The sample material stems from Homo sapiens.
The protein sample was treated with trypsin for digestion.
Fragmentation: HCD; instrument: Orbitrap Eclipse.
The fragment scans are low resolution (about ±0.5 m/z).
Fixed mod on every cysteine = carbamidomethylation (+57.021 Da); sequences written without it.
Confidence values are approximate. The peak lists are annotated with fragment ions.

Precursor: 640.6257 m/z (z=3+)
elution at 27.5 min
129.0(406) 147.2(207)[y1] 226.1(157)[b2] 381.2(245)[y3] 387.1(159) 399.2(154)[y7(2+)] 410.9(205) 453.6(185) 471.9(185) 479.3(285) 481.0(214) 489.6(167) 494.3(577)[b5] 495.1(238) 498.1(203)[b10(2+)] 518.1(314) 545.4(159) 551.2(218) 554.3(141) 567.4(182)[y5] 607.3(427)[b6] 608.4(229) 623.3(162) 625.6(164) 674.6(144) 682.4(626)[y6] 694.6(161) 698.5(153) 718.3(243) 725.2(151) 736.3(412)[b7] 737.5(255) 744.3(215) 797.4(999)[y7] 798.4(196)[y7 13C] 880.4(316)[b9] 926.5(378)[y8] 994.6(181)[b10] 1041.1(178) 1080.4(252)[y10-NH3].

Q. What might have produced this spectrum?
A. KPGPNIESGNEDDDASFK (confidence 99%)